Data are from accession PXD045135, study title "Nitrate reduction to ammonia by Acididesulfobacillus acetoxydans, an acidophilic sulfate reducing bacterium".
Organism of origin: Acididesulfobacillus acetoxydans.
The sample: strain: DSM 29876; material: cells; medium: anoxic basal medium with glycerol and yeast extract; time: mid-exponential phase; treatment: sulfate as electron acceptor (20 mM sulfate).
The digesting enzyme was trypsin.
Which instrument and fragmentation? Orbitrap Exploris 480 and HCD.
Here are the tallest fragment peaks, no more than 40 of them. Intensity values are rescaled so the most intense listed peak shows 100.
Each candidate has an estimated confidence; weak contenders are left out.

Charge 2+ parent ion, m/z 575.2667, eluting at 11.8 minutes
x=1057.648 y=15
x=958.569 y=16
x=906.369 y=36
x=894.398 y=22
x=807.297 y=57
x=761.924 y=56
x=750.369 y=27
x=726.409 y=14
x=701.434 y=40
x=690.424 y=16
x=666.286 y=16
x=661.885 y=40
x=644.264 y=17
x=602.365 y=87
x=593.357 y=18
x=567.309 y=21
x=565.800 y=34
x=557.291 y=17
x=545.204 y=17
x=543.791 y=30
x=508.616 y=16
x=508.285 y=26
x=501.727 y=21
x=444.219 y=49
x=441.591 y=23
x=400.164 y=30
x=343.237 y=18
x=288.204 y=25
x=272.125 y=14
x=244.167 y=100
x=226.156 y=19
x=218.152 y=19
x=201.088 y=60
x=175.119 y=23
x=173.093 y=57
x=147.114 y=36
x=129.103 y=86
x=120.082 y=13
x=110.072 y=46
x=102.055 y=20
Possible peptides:
1. FDHYEDVPK	secure
Chemical formula: C53H72N12O17; Error: +4.4 ppm; Share of listed intensity explained: 44%; Cleavages seen: 6 of 8; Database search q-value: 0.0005; From protein: Elongation factor G (fusA, A0A8S0W1Y7); Protein's organism: Acididesulfobacillus acetoxydans; Observed mass: 1148.519 Da; Order not shown by the fragments: Y4-D6
Fragment assignments:
* 102.055 = imm. E
* 110.072 = imm. H
* 120.082 = imm. F
* 129.103 = y1-H2O
* 147.114 = y1
* 226.156 = y2-H2O
* 244.167 = y2
* 343.237 = y3
* 400.164 = b3
* 444.219 = y7++
* 501.727 = y8++
* 545.204 = int. DHYE
* 750.369 = y6
* 807.297 = b6
* 906.369 = b7